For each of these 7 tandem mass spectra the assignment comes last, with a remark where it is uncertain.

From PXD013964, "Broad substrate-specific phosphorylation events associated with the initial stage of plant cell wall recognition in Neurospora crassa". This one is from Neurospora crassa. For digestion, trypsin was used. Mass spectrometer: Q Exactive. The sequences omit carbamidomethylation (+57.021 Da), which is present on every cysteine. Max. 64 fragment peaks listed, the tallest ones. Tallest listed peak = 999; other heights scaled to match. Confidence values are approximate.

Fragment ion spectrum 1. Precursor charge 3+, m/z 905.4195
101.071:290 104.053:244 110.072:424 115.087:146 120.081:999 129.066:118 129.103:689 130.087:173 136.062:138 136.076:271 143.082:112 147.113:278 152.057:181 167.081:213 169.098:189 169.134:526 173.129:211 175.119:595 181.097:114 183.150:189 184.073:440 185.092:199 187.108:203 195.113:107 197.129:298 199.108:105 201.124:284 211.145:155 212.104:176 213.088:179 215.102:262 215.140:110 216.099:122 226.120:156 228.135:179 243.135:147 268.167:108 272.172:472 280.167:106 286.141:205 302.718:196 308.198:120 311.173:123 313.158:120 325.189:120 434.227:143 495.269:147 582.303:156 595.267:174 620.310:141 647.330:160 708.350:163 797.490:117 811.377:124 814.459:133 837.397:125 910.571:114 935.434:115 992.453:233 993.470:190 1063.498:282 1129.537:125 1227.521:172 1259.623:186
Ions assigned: 147.113 -> y1 +K; 434.227 -> y4 +ASE; 620.310 -> y5 +W; 935.434 -> y8 +PSM; 992.453 -> y9 +G; 1063.498 -> y10 +A; 1259.623 -> y12 +PV; 595.267 -> b5; 708.350 -> b6 +L; 837.397 -> b7 +E; 1227.521 -> b11; 129.103 -> y1-H2O; 130.087 -> y1-NH3; 1129.537 -> b11-H3PO4; 104.053 -> immonium M
Call: RSS(ph)AILESMGDLNPVAGPSMWASEK with an M+1 precursor
Assignment confidence: 50%
Alternative assignments: RS(ph)SAILESMGDLNPVAGPSMWASEK with an M+1 precursor (confidence 45%)
The fragments leave the site open.

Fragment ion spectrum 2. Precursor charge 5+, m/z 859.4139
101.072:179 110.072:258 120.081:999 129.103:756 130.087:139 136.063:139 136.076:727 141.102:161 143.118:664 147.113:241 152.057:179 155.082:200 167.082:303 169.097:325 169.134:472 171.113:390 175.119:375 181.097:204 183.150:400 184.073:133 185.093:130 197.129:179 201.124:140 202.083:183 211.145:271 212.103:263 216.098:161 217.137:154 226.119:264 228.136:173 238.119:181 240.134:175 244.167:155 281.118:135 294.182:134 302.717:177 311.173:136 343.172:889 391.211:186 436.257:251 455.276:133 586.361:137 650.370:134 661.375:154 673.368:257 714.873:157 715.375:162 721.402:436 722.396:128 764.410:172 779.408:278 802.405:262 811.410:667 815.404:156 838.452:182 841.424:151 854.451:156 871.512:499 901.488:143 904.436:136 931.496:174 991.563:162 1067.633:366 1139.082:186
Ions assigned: 175.119 -> y1 +R; 904.436 -> y7; 714.873 -> y13++; 1139.082 -> y21++; 343.172 -> b3 +RAD; 650.370 -> b6 +PPI; 721.402 -> b7 +A; 212.103 -> b4-NH3++; 901.488 -> b9-H3PO4; 101.072 -> immonium Q; 110.072 -> immonium H; 715.375 -> y13++ 13C
Call: RADPPIAPT(ph)PQNT(ph)PLNTAPISSHAQQPGVASIKEEDLDR with an M+1 precursor
Assignment confidence: 45%
Alternative assignments: RADPPIAPT(ph)PQNTPLNT(ph)APISSHAQQPGVASIKEEDLDR with an M+1 precursor (confidence 5%)
The fragments leave the site open.

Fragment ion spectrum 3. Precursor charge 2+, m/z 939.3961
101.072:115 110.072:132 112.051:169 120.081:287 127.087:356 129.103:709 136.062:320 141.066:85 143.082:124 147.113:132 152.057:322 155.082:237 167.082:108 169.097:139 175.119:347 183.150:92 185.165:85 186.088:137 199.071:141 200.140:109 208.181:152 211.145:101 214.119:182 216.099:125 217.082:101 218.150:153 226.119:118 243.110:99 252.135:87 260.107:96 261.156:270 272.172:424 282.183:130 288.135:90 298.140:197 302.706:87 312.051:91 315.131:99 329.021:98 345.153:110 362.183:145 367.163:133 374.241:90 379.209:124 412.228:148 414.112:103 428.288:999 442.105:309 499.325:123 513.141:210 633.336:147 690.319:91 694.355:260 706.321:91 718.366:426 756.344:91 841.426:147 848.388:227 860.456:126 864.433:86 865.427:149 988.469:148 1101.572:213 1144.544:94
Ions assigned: 261.156 -> y2 +KN; 706.321 -> y6; 186.088 -> b3 +GAG; 243.110 -> b4 +G; 848.388 -> b11; 1144.544 -> y12-H3PO4; 101.072 -> a2; 120.081 -> immonium F
Call: GAGGFGSTGVGS(ph)GVGEQMKN with an M+1 precursor
Assignment confidence: 80%

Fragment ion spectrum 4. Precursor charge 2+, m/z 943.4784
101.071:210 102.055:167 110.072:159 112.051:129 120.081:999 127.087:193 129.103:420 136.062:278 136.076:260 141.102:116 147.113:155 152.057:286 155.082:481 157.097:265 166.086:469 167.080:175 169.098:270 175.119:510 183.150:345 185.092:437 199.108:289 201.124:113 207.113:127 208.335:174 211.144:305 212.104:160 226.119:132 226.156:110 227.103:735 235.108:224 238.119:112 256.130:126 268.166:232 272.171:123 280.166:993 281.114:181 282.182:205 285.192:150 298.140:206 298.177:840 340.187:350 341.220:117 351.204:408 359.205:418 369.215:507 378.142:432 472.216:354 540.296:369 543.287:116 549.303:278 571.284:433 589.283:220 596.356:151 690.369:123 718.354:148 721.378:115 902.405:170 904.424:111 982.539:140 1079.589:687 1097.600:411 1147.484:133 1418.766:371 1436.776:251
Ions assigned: 175.119 -> y1 +R; 359.205 -> y3 +PS; 589.283 -> y11++; 185.092 -> b2 +SP; 298.177 -> b3 +L; 369.215 -> b4 +A; 982.539 -> y10-H3PO4; 1079.589 -> y11-H3PO4; 540.296 -> y11-H3PO4++; 1418.766 -> y14-H3PO4; 167.080 -> b2-H2O; 280.166 -> b3-H2O; 351.204 -> b4-H2O; 157.097 -> a2; 341.220 -> a4; 282.182 -> internal-PLA; 298.140 -> internal-APE; 340.187 -> internal-PEL; 102.055 -> immonium E
Call: SPLAPELPPSSVIAS(ph)PSR with an M+1 precursor
Assignment confidence: 85%
Monoisotopic mass: 1883.9394 Da

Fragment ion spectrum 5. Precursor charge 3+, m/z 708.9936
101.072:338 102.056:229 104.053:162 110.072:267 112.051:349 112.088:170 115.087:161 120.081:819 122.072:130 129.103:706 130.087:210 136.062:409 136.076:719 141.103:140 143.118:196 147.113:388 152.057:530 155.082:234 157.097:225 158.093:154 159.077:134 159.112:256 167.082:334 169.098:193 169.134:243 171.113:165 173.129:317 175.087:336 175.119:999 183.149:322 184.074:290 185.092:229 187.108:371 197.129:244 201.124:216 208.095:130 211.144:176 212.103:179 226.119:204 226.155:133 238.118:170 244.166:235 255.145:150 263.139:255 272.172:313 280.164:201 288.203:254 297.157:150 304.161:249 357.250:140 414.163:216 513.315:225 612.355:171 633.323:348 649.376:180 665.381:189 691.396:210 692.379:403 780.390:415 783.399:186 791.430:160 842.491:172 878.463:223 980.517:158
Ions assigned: 175.119 -> y1 +R; 304.161 -> y2 +E; 633.323 -> y5 +SLE; 780.390 -> y6 +F; 980.517 -> y8 +SL; 197.129 -> b2 +VP; 158.093 -> y1-NH3; 169.134 -> a2; 297.157 -> internal-PAQ; 414.163 -> internal-PSND; 101.072 -> immonium Q; 102.056 -> immonium E; 112.088 -> immonium R-NH3; 120.081 -> immonium F
Call: VPSNDPAQAS(ph)PSLFSLEER with an M+1 precursor
Assignment confidence: 65%

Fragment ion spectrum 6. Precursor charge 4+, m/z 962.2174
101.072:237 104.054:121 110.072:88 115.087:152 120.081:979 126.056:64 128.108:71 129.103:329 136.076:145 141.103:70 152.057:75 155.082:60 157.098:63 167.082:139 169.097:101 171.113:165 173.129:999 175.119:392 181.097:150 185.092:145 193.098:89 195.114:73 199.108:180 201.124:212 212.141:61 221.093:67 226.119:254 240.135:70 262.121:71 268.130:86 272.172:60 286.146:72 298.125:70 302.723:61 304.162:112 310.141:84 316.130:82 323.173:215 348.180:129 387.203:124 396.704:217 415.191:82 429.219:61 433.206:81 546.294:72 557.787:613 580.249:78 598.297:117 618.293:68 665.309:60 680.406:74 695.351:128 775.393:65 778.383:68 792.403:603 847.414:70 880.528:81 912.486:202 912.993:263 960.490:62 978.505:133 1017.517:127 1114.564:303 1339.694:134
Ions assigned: 175.119 -> y1 +R; 387.203 -> y3 +PD; 598.297 -> y5 +PN; 695.351 -> y6 +P; 348.180 -> y6++; 792.403 -> y7 +P; 396.704 -> y7++; 1017.517 -> y9 +PQ; 1114.564 -> y10 +P; 557.787 -> y10++; 1339.694 -> y12 +PQ; 665.309 -> b6; 778.383 -> b7 +I; 433.206 -> b8++ +S; 978.505 -> b9 +L; 680.406 -> b7-H3PO4; 847.414 -> b8-H2O; 880.528 -> b9-H3PO4; 960.490 -> b9-H2O; 141.103 -> internal-AP-CO; 157.098 -> internal-PS-CO; 167.082 -> internal-PS-H2O; 169.097 -> internal-AP; 171.113 -> internal-VA; 173.129 -> internal-IS-CO; 181.097 -> internal-PT-H2O; 185.092 -> internal-PS; 195.114 -> internal-PP; 199.108 -> internal-PT; 201.124 -> internal-IS; 226.119 -> internal-PQ; 323.173 -> internal-PQP; 618.293 -> internal-PPPNPD; 101.072 -> immonium Q; 104.054 -> immonium M; 120.081 -> immonium F; 136.076 -> immonium Y
Call: KAS(ph)VAQISLPSM(ox)LPTSFSPYTMAPQPPQPPPNPDR with an M+2 precursor
Assignment confidence: 55%
Alternative assignments: KAS(ph)VAQISLPSMLPTSFSPYTM(ox)APQPPQPPPNPDR with an M+2 precursor (confidence 35%)
The fragments leave the site open.

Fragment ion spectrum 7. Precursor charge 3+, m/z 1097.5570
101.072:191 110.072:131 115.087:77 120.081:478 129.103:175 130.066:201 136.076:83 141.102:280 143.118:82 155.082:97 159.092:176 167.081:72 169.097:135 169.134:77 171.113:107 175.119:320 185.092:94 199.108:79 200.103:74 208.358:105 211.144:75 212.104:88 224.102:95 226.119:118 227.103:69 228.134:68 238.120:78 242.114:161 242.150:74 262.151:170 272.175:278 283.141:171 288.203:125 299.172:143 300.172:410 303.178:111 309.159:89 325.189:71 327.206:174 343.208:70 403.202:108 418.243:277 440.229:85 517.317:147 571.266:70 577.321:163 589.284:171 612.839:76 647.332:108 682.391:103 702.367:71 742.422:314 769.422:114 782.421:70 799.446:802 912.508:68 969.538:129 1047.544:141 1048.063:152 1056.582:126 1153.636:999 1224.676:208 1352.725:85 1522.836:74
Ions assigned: 175.119 -> y1 +R; 262.151 -> y2 +S; 418.243 -> y4 +GV; 517.317 -> y5 +V; 742.422 -> y8 +PGA; 799.446 -> y9 +G; 969.538 -> y11 +GI; 1056.582 -> y12 +S; 1153.636 -> y13 +P; 577.321 -> y13++; 1224.676 -> y14 +A; 612.839 -> y14++; 1352.725 -> y15 +Q; 1522.836 -> y17 +GL; 300.172 -> b2 +IW; 589.284 -> b5 +MSA; 702.367 -> b6 +I; 343.208 -> y3-H2O; 782.421 -> y9-NH3; 571.266 -> b5-H2O; 272.175 -> a2; 141.102 -> internal-PA-CO; 143.118 -> internal-LG-CO; 155.082 -> internal-GP; 167.081 -> internal-PS-H2O; 169.097 -> internal-PA; 171.113 -> internal-LG; 185.092 -> internal-PS; 199.108 -> internal-PT; 200.103 -> internal-QA; 212.104 -> internal-NP; 224.102 -> internal-PSG-H2O; 226.119 -> internal-PGA; 228.134 -> internal-IN; 242.114 -> internal-PSG; 242.150 -> internal-LQ; 283.141 -> internal-NPA; 299.172 -> internal-AIN; 325.189 -> internal-INP; 327.206 -> internal-AVGV; 403.202 -> internal-MSAI; 101.072 -> immonium Q; 120.081 -> immonium F; 159.092 -> immonium W
Call: IWMSAINPASFAS(ph)PTLGLQAPSGIGPGAVGVSR with an M+1 precursor
Assignment confidence: 70%
Alternative assignments: IWMSAINPAS(ph)FASPTLGLQAPSGIGPGAVGVSR with an M+1 precursor (confidence 15%); IWMSAINPASFASPT(ph)LGLQAPSGIGPGAVGVSR with an M+1 precursor (confidence 10%)
The fragments leave the site open.